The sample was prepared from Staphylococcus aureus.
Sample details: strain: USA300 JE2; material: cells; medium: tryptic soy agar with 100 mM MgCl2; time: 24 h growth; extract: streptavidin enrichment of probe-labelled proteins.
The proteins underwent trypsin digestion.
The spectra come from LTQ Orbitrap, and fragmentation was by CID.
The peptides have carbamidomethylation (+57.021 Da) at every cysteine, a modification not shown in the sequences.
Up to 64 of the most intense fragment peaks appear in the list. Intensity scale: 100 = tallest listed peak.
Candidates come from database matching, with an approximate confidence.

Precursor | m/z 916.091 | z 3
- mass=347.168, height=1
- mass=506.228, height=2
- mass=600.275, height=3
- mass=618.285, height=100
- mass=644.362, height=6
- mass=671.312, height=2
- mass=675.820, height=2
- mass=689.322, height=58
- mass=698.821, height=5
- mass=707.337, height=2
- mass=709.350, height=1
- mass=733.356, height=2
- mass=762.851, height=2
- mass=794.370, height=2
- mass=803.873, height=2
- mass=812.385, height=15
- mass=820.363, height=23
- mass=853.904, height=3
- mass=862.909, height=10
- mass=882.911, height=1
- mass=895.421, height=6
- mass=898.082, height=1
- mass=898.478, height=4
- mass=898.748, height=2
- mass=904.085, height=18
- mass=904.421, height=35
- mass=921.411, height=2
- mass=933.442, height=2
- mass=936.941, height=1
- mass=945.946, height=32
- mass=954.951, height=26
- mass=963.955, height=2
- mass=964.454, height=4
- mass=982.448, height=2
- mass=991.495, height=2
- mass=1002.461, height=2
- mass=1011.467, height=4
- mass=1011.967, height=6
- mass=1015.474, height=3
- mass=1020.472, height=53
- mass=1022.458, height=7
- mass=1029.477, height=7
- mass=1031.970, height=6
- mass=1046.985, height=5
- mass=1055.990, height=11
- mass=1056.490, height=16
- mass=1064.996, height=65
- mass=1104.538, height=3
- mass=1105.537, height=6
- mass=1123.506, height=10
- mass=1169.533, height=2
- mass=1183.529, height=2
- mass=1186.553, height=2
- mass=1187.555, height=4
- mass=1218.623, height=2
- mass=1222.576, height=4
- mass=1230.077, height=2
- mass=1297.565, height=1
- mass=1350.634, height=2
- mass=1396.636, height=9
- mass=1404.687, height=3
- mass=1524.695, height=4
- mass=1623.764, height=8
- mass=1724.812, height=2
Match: TGGLGASYSTSSNNVQVTTTMAPSSN[Deamidated]GR
ID confidence: more likely than not
Close rivals: TGGLGASYSTSSNNVQVTTTMAPSSNGR[Deamidated] [less likely]
From protein: Staphylococcal secretory antigen ssaA2 (ssaA2, Q99RX4); Residues: 126-153; Neutral mass: 2745.251 Da
What each peak is (first sequence):
- mass=347.168, height=1 y3
- mass=506.228, height=2 n/a
- mass=600.275, height=3 y6-H2O
- mass=618.285, height=100 y6
- mass=644.362, height=6 n/a
- mass=671.312, height=2 y7-H2O
- mass=675.820, height=2 y13²⁺
- mass=689.322, height=58 y7
- mass=698.821, height=5 n/a
- mass=707.337, height=2 b8
- mass=709.350, height=1 n/a
- mass=733.356, height=2 n/a
- mass=762.851, height=2 n/a
- mass=794.370, height=2 b9
- mass=803.873, height=2 n/a
- mass=812.385, height=15 n/a
- mass=820.363, height=23 y8
- mass=853.904, height=3 n/a
- mass=862.909, height=10 n/a
- mass=882.911, height=1 y17²⁺
- mass=895.421, height=6 b10
- mass=898.082, height=1 n/a
- mass=898.478, height=4 n/a
- mass=898.748, height=2 n/a
- mass=904.085, height=18 n/a
- mass=904.421, height=35 n/a
- mass=921.411, height=2 y9
- mass=933.442, height=2 n/a
- mass=936.941, height=1 n/a
- mass=945.946, height=32 n/a
- mass=954.951, height=26 n/a
- mass=963.955, height=2 n/a
- mass=964.454, height=4 n/a
- mass=982.448, height=2 b11
- mass=991.495, height=2 n/a
- mass=1002.461, height=2 n/a
- mass=1011.467, height=4 y20-H2O²⁺
- mass=1011.967, height=6 y20-H2O²⁺+i
- mass=1015.474, height=3 n/a
- mass=1020.472, height=53 y20²⁺
- mass=1022.458, height=7 y10
- mass=1029.477, height=7 n/a
- mass=1031.970, height=6 n/a
- mass=1046.985, height=5 n/a
- mass=1055.990, height=11 n/a
- mass=1056.490, height=16 n/a
- mass=1064.996, height=65 n/a
- mass=1104.538, height=3 n/a
- mass=1105.537, height=6 n/a
- mass=1123.506, height=10 y11
- mass=1169.533, height=2 n/a
- mass=1183.529, height=2 b13
- mass=1186.553, height=2 n/a
- mass=1187.555, height=4 n/a
- mass=1218.623, height=2 n/a
- mass=1222.576, height=4 y12
- mass=1230.077, height=2 n/a
- mass=1297.565, height=1 b14
- mass=1350.634, height=2 y13
- mass=1396.636, height=9 b15
- mass=1404.687, height=3 n/a
- mass=1524.695, height=4 b16
- mass=1623.764, height=8 b17
- mass=1724.812, height=2 b18